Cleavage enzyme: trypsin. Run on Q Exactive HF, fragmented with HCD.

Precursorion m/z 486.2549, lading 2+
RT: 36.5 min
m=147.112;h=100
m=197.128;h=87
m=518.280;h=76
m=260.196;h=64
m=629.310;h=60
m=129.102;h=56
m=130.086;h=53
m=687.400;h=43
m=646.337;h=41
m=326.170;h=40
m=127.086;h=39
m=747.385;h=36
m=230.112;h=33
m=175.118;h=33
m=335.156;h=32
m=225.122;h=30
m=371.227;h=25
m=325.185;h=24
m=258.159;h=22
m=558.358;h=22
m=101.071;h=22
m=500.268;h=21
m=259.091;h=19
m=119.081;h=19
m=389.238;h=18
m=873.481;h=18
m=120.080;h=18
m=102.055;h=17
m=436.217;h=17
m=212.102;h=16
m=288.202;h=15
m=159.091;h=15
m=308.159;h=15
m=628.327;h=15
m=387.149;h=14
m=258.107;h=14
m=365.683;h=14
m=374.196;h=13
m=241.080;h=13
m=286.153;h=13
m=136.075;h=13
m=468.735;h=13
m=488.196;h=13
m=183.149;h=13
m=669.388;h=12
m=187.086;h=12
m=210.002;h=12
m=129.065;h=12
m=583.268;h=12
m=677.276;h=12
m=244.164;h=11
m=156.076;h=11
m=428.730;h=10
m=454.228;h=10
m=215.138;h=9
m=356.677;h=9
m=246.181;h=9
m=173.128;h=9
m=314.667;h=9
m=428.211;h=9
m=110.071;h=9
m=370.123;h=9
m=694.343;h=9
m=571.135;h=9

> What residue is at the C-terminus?
Lysine (K)

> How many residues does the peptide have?
It has 8 residues.

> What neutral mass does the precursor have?
Result 970.495 Da; calc: (m/z − 1.00728) × 2.

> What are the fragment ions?
147.112  y_1+ +K
260.196  y_2+ +I
389.238  y_3+ +E
518.280  y_4+ +E
646.337  y_5+ +Q
747.385  y_6+ +T
374.196  y_6++
225.122  b_2+ +(-17.03)-QL
326.170  b_3+ +T
454.228  b_4+ +Q
583.268  b_5+ +E
129.102  y_1-H2O+
130.086  y_1-NH3+
371.227  y_3-H2O+
500.268  y_4-H2O+
628.327  y_5-H2O+
629.310  y_5-NH3+
314.667  y_5-H2O++
365.683  y_6-NH3++
308.159  b_3-H2O+
436.217  b_4-H2O+
197.128  a_2+
212.102  int(TQ-H2O)
215.138  int(LT)
230.112  int(TQ)
241.080  int(EE-H2O)
258.107  int(QE)
259.091  int(EE)
387.149  int(QEE)
488.196  int(TQEE)
101.071  imm Q
102.055  imm E

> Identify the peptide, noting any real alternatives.
(-17.03)-QLTQEEIK
Certainty: 0.99

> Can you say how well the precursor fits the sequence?
The calculated m/z equals 486.2558; accordingly, the error equals -1.9 ppm.

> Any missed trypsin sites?
Missed cleavages: none.